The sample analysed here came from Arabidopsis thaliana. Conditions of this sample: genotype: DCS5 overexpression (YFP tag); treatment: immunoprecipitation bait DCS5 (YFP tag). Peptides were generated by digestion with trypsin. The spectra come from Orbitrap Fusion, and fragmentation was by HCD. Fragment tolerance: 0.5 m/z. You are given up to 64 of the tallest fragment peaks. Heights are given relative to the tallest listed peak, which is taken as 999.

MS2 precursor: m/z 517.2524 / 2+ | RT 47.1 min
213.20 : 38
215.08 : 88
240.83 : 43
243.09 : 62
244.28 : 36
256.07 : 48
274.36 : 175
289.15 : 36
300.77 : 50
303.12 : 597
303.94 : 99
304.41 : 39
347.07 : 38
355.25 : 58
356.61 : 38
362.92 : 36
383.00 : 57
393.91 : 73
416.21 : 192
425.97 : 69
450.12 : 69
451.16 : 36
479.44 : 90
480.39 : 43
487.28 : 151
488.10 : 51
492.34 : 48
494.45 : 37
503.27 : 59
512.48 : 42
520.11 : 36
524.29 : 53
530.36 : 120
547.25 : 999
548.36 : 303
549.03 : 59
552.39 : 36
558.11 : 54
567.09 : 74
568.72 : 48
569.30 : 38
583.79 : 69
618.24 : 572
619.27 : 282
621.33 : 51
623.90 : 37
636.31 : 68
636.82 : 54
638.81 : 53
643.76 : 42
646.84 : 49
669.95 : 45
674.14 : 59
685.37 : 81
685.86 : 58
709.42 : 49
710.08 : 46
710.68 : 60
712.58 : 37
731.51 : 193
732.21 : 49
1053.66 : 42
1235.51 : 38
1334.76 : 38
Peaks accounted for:
| m/z | ion |
|---|---|
| 450.12 | y4 |
| 547.25 | y5 |
| 274.36 | y5++ |
| 618.24 | y6 |
| 731.51 | y7 |
| 303.12 | b2 |
| 416.21 | b3 |
| 487.28 | b4 |
| 530.36 | y5-NH3 |
| 488.10 | b4 iso1 |
| 548.36 | y5 iso1 |
| 619.27 | y6 iso1 |
Best candidate: [Acetyl]-MEIAPSTSR (prob. 99%)
Modifications: acetylation on the N-terminus; Calculated monoisotopic mass: 1032.4910 Da; Backbone bonds with an ion: 4 of 8; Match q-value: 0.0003; Neutral mass: 1032.490 Da; Order not shown by the fragments: M1-E2, S6-R9